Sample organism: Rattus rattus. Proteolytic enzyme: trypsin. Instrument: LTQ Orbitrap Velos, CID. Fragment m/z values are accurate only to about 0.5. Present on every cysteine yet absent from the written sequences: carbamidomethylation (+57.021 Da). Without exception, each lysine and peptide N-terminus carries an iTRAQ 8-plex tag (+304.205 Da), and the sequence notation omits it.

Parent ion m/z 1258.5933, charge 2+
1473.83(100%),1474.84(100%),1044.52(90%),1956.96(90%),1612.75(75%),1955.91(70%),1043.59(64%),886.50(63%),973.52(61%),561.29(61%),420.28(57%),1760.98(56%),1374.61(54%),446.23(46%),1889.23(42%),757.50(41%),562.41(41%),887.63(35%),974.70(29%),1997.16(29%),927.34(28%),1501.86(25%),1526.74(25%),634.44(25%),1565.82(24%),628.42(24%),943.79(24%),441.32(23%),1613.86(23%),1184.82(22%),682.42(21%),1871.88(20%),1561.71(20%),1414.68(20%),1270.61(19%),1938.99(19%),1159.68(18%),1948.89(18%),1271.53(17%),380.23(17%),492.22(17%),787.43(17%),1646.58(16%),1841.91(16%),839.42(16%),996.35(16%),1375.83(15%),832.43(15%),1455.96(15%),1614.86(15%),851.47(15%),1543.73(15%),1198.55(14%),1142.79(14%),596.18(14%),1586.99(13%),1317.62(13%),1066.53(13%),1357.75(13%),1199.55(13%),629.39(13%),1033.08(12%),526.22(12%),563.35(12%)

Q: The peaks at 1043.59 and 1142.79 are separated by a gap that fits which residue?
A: For a gap of 99.20, the match is valine (V), with residue mass 99.07.

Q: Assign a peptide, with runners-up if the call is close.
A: DAHENGDVGASGESPLDDTAVR
Certainty: 99%

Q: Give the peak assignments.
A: 420.28 b1 | 446.23 y4 | 561.29 y5 | 628.42 b3 | 629.39 b3 13C | 757.50 b4 | 886.50 y8 | 887.63 y8 13C | 973.52 y9 | 974.70 y9 13C | 1043.59 b7 | 1142.79 b8 | 1159.68 y11 | 1270.61 b10 | 1271.53 b10 13C | 1317.62 y13 | 1357.75 b11 | 1374.61 y14 | 1414.68 b12 | 1473.83 y15 | 1474.84 y15 13C | 1526.74 b13-NH3 | 1543.73 b13 | 1612.75 b14-H2O | 1613.86 b14-H2O 13C | 1871.88 y19-NH3 | 1889.23 y19 | 1938.99 b17-NH3 | 1955.91 b17 | 1956.96 b17 13C

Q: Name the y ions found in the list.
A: y4, y5, y8, y9, y11, y13, y14, y15 and y19.

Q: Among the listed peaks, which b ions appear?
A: b1, b3, b4, b7, b8, b10, b11, b12, b13 and b17.

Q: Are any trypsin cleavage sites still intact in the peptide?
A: No site was missed.